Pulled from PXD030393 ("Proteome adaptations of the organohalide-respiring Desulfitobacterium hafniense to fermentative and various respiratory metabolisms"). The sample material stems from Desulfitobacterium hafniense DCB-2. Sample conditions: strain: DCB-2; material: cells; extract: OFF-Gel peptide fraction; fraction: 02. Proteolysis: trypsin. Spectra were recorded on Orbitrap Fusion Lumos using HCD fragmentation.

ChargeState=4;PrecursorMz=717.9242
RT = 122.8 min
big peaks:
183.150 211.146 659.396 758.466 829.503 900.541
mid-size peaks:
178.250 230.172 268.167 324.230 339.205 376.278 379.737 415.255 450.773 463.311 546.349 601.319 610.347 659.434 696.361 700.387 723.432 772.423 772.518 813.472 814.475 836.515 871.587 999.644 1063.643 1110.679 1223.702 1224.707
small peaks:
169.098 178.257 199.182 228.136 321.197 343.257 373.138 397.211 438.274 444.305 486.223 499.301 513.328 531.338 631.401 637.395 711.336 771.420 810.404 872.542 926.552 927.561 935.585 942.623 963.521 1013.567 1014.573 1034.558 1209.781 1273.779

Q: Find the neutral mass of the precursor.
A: First m/z − 1.00728, then × 4: 2867.668 Da.

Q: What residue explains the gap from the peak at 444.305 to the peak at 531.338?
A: For a gap of 87.033, the match is serine (S), with residue mass 87.032.

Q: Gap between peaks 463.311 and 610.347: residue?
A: A difference of 147.036 is observed; it matches methionine (M) with oxidation, residue mass 147.035.

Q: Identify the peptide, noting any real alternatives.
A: [+229.1629]-LTSQVAAPIIAEGDPIGAVILM[+15.9949]SK[+229.1629]
Posterior probability: 99%
Alternative assignments: -

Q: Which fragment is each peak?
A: {"b7": 900.541, "b4": 659.396, "b6": 829.503, "internal-PI-CO": 183.150, "internal-PI": 211.146, "b5": 758.466, "y2": 463.311, "y3": 610.347, "y4-CH4SO": 659.434, "y4": 723.432, "y3-CH4SO": 546.349, "y5-CH4SO": 772.518, "y1": 376.278, "whole tag": 230.172, "y5": 836.515, "internal-VAAP": 339.205, "internal-PII": 324.230, "b9": 1110.679, "internal-PIG": 268.167, "y8": 1063.643, "y8-CH4SO": 999.644, "y6-CH4SO": 871.587, "a4": 631.401, "b1": 343.257, "b2": 444.305, "y7-CH4SO": 942.623, "y6": 935.585, "y10-CH4SO": 1209.781, "internal-PIGAV": 438.274, "internal-AEGD": 373.138, "y10": 1273.779, "b3": 531.338, "y10²⁺": 637.395, "b3-H2O": 513.328, "a7": 872.542, "internal-AP": 169.098, "internal-QV": 228.136}

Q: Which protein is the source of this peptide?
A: Transcriptional regulator, AbrB family (Dhaf_0133, B8FZB9), residues 130 to 153.

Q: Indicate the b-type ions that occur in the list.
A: b1, b2, b3, b4, b5, b6, b7 and b9.

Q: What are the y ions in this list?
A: y1, y2, y3, y4, y5, y6, y8 and y10.

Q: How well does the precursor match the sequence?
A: The computed m/z is 717.9185; the error is therefore +8.0 ppm.